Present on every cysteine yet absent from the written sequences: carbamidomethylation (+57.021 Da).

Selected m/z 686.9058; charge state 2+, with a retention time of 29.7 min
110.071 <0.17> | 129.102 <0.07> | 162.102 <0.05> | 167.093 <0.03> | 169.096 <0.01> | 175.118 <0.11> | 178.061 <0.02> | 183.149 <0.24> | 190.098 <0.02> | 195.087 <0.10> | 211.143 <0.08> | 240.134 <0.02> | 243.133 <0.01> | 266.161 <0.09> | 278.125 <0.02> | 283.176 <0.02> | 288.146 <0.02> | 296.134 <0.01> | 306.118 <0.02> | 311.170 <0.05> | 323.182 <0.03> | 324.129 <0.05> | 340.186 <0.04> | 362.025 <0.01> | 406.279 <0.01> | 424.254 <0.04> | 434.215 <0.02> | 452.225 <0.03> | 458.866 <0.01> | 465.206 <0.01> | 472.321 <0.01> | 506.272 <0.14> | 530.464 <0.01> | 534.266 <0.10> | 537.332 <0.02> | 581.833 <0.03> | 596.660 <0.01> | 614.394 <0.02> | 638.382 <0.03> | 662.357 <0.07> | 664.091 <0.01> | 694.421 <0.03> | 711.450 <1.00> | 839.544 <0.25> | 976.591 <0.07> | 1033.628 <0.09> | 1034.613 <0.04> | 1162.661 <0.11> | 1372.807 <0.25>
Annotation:
175.12,y1 +R
472.32,y4 +ALL
614.39,y6 +AA
711.45,y7 +P
839.54,y8 +K
976.59,y9 +H
1033.63,y10 +G
1162.66,y11 +E
581.83,y11^2
638.38,y12^2 +I
211.14,b2 +PI
340.19,b3 +E
534.27,b5 +GH
662.36,b6 +K
694.42,y7-17
183.15,a2
506.27,a5
1372.81,prec
167.09,int(GH-28)
169.10,int(PA)
195.09,int(GH)
240.13,int(PAA)
243.13,int(IE)
266.16,int(HK)
306.12,int(EGH-18)
311.17,int(PAAA)
323.18,int(GHK)
324.13,int(EGH)
424.25,int(PAAAL)
452.23,int(EGHK)
110.07,Imm-H
Candidate: PIEGHKPAAALLR
How sure: 0.99
Other candidates: none close
Theoretical neutral mass: 1371.7987 Da
Error: -1.2 ppm
Intensity explained: 90%
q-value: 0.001
Source protein: (R)-2-hydroxyglutaryl-CoA dehydratase subunit alpha (HMPREF9195_01436, A0AA87TGD5)

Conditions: Enzyme used for proteolysis: trypsin. For these measurements the instrument was Q Exactive.